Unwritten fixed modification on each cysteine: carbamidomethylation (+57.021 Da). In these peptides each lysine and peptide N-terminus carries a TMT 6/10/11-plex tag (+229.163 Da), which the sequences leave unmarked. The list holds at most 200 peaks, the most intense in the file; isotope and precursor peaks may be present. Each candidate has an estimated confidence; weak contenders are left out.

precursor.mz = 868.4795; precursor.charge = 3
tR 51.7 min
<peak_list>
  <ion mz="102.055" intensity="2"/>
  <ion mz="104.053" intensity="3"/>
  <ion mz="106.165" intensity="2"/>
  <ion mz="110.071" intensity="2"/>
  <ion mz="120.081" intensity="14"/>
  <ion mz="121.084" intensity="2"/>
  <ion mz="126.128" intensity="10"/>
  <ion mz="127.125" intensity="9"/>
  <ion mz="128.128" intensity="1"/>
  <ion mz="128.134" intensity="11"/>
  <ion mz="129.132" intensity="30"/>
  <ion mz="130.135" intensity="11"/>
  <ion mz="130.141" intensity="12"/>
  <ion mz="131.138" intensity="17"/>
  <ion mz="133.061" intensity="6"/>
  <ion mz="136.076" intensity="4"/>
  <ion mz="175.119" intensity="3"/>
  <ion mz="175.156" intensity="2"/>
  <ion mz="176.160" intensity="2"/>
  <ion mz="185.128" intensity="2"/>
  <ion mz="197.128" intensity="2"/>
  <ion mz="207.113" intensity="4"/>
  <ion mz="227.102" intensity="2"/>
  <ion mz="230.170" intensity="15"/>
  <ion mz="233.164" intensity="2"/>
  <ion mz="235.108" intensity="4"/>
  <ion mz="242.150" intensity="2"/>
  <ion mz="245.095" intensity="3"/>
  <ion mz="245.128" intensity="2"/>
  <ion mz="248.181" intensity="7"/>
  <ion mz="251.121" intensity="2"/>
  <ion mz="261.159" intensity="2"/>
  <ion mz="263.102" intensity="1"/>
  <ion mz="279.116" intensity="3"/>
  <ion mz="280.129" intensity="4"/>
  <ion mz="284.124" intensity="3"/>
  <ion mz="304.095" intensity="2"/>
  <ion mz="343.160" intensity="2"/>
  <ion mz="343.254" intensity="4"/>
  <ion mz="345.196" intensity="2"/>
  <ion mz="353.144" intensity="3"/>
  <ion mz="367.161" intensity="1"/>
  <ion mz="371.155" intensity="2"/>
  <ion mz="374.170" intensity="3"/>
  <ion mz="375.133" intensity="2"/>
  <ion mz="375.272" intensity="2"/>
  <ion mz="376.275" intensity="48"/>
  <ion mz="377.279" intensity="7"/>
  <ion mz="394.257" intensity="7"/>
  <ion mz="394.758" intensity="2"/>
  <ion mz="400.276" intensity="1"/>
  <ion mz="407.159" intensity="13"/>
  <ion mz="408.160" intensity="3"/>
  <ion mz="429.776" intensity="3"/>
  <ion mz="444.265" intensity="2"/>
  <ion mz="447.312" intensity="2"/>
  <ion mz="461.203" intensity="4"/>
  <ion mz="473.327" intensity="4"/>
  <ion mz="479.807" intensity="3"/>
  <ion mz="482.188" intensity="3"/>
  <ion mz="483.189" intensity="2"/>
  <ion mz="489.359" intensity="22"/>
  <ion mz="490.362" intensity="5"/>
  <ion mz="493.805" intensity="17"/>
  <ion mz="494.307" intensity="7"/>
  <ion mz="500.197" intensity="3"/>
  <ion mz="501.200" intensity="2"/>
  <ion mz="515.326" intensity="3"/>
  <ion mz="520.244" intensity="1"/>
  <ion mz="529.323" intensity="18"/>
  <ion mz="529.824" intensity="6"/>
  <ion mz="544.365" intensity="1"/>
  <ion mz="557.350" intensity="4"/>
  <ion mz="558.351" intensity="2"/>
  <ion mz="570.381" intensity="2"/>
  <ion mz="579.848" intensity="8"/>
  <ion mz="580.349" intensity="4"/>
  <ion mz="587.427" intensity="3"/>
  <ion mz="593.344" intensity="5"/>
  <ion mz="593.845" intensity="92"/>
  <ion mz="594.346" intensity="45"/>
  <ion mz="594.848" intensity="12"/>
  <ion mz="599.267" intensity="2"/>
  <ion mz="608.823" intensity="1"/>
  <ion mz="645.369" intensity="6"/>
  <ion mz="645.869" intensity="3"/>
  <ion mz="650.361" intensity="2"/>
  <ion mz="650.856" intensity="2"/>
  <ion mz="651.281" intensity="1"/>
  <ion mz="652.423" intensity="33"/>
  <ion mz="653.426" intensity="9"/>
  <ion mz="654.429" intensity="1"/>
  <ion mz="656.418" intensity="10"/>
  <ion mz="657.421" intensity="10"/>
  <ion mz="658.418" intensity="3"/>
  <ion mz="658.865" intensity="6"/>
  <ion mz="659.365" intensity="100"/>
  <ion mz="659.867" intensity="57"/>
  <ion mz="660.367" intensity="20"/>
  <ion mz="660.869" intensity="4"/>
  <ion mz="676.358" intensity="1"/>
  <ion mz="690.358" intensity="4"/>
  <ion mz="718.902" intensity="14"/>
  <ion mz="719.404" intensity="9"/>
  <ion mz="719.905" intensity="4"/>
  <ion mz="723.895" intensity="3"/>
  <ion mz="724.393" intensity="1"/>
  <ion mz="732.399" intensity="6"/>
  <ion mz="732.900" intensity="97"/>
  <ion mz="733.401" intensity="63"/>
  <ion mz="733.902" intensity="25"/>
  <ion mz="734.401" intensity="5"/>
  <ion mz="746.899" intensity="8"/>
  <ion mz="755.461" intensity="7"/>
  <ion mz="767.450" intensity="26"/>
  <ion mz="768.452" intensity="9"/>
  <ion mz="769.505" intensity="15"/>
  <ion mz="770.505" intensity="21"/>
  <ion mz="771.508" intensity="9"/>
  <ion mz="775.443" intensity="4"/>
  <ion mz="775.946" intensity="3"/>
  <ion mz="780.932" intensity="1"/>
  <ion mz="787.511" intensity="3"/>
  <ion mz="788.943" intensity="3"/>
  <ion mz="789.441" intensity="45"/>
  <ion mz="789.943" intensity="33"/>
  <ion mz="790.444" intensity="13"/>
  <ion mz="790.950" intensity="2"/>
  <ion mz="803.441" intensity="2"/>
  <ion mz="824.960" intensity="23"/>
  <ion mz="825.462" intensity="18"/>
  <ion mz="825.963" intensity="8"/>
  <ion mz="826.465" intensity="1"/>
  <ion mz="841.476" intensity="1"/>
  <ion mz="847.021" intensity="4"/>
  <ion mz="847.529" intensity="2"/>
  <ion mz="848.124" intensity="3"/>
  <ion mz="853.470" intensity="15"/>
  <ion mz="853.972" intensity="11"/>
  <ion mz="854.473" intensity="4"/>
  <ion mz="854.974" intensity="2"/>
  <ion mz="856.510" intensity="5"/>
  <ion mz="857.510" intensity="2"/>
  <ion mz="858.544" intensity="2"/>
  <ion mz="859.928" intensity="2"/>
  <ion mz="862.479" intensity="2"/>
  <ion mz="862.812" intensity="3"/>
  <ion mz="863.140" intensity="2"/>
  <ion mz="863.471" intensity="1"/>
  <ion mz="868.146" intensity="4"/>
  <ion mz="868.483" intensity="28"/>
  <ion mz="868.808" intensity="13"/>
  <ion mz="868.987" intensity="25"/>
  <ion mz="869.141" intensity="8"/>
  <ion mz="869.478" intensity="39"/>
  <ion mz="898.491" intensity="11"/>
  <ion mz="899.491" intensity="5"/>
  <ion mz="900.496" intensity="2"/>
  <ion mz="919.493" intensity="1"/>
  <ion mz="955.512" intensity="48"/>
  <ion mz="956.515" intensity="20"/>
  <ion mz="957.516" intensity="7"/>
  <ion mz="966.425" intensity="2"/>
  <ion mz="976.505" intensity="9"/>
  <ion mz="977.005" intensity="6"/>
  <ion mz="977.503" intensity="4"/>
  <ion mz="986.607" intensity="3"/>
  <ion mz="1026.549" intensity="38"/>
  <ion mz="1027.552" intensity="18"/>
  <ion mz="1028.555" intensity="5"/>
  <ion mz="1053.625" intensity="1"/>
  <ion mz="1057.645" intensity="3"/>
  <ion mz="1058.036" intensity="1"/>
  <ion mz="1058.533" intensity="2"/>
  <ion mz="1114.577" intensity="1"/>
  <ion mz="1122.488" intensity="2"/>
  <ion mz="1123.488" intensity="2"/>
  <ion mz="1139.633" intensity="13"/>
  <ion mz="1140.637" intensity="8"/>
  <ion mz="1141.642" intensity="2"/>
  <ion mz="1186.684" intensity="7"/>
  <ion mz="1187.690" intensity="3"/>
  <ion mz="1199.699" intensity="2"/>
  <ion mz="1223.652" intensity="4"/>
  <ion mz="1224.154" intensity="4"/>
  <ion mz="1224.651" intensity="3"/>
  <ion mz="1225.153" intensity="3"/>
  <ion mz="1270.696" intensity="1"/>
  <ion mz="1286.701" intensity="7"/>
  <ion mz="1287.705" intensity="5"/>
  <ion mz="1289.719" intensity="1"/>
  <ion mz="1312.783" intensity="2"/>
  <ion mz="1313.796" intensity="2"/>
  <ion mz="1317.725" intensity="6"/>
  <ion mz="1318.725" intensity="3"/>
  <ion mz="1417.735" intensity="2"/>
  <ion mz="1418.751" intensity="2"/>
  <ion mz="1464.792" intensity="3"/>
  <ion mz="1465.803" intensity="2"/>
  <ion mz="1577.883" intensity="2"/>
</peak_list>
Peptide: KAEAQAEMFLAGMDYIK (near certain)
Theoretical neutral mass: 2602.4108 Da
Share of listed intensity explained: 77%
Bond coverage: 15 of 16
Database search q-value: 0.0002
Neutral mass: 2602.417 Da
Order not shown by the fragments: A2-E3
Fragment annotation: E immonium at 102.055, M immonium at 104.053, F immonium at 120.081, F immonium M+1 at 121.084, reporter at 126.128, reporter at 127.125, reporter at 128.128, reporter at 128.134, reporter at 129.132, reporter at 130.135, reporter at 130.141, reporter at 131.138, Y immonium at 136.076, int(LA) at 185.128, cleaved tag at 230.170, int(FL-CO) at 233.164, int(LAG) at 242.150, int(MF-CO) at 251.121, int(FL) at 261.159, int(MF) at 279.116, int(GMD) at 304.095, int(AGMD) at 375.133, y1 at 376.275, y1 M+1 at 377.279, b3++ at 394.257, b3++ M+1 at 394.758, int(EMF) at 408.160, b4++ at 429.776, y2 at 489.359, y2 M+1 at 490.362, b5++ at 493.805, b5++ M+1 at 494.307, b6++ at 529.323, b6++ M+1 at 529.824, b1 at 587.427, b7++ at 593.845, b7++ M+1 at 594.346, b7++ M+2 at 594.848, b8-H2O++ at 650.361, b8-NH3++ at 650.856, y3 at 652.423, y3 M+1 at 653.426, y3 M+2 at 654.429, b8++ at 659.365, b8++ M+1 at 659.867, b8++ M+2 at 660.367, b8++ M+3 at 660.869, b9-H2O++ at 723.895, b9-H2O++ M+1 at 724.393, b9++ at 732.900, b9++ M+1 at 733.401, b9++ M+2 at 733.902, b9++ M+3 at 734.401, y4 at 767.450, y4 M+1 at 768.452, b3-H2O at 769.505, b10-NH3++ at 780.932, b3 at 787.511, b10++ at 789.441, b10++ M+1 at 789.943, b10++ M+2 at 790.444, b10++ M+3 at 790.950, b11++ at 824.960, b11++ M+1 at 825.462, b11++ M+2 at 825.963, b11++ M+3 at 826.465, b12++ at 853.470, b12++ M+1 at 853.972, b12++ M+2 at 854.473, b12++ M+3 at 854.974, b4 at 858.544, prec-H2O+++ at 862.479, prec-H2O+++ M+1 at 862.812, prec-H2O+++ M+2 at 863.140, prec-H2O+++ M+3 at 863.471, prec+++ at 868.483, y5 at 898.491, y5 M+1 at 899.491, y5 M+2 at 900.496, y6 at 955.512, y6 M+1 at 956.515, y6 M+2 at 957.516, b14++ at 976.505, b14++ M+1 at 977.005, b14++ M+2 at 977.503, b5 at 986.607, y7 at 1026.549, y7 M+1 at 1027.552, y7 M+2 at 1028.555, b6 at 1057.645, b15++ at 1058.036, b15++ M+1 at 1058.533, b16++ at 1114.577, y8 at 1139.633, y8 M+1 at 1140.637, y8 M+2 at 1141.642, b7 at 1186.684, b7 M+1 at 1187.690, y9 at 1286.701, y9 M+1 at 1287.705, b8 at 1317.725, b8 M+1 at 1318.725, y10 at 1417.735, b9 at 1464.792, b9 M+1 at 1465.803, b10 at 1577.883

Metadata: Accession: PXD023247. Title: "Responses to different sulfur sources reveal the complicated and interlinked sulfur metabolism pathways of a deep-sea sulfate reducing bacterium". The sample was obtained from Oceanidesulfovibrio marinus. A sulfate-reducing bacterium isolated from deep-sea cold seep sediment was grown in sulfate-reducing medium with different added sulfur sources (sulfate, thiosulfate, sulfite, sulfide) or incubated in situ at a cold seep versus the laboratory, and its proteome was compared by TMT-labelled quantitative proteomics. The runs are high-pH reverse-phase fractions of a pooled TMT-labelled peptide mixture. The sample: run type: fraction series; strain: CS1; material: cells. Proteins were proteolysed with trypsin. Recorded with HCD fragmentation (instrument: Q Exactive Plus).